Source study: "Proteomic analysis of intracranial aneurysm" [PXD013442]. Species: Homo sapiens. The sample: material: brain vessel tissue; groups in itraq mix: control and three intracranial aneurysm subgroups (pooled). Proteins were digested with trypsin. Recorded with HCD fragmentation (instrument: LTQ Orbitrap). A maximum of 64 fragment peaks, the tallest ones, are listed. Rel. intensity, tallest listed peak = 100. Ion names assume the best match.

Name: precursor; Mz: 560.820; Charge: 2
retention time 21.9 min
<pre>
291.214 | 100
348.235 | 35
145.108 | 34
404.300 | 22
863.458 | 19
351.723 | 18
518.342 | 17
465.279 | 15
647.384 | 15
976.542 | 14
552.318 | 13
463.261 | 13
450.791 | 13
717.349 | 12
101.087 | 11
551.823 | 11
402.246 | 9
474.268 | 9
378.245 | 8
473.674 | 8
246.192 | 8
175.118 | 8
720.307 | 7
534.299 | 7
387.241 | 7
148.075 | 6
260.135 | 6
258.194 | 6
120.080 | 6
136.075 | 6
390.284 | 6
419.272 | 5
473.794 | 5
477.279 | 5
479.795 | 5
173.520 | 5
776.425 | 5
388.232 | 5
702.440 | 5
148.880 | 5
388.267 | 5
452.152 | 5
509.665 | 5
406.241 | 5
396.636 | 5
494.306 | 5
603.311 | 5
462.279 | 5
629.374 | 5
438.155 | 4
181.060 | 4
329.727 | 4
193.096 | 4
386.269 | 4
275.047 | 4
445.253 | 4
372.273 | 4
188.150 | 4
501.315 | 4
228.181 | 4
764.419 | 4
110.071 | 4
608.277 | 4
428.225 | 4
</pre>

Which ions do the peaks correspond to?
291.214: y(1)
404.300: y(2)
518.342: y(3)
647.384: y(4)
776.425: y(5)
863.458: y(6)
258.194: b(1)
474.268: b(3)
603.311: b(4)
717.349: b(5)
501.315: y(3)-17
629.374: y(4)-18
551.823: precursor-18^2
552.318: precursor-17^2
145.108: whole tag

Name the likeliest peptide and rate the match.
(itraq4)-ISEENIK(itraq4)
Estimated confidence: 90%

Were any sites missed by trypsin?
No missed cleavages.

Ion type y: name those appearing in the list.
y1, y2, y3, y4, y5 and y6.